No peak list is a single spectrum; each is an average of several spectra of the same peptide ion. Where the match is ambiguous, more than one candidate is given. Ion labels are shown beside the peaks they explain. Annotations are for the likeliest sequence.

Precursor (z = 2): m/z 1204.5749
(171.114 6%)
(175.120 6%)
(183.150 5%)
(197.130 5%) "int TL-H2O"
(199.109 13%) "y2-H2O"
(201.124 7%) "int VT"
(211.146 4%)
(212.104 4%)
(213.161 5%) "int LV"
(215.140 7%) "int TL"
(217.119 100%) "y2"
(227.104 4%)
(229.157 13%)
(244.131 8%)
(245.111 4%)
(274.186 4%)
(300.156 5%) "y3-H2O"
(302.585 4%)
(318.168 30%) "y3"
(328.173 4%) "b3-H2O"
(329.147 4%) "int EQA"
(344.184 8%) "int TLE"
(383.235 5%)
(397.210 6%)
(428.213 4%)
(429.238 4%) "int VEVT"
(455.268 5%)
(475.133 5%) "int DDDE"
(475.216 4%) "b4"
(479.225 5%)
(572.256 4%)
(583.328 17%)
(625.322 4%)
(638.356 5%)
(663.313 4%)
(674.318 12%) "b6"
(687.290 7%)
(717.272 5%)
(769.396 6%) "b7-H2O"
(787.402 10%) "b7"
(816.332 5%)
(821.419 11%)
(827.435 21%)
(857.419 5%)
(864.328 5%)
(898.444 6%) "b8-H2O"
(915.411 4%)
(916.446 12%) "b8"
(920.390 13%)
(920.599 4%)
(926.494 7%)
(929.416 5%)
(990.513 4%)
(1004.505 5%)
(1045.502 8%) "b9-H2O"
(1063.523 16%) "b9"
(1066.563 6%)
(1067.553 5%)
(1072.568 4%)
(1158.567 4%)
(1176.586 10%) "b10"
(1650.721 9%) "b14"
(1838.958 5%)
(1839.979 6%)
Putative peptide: MTLEQALEFIDDDELVEVTPT, 90%
Calculated monoisotopic mass: 2407.1352 Da; Bonds covered: 9 of 20; Protein: Large ribosomal subunit assembly factor BipA (bipA, P0DTT0); Taxon: Escherichia coli

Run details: The sample under study is from Escherichia coli. The fragments were produced by HCD.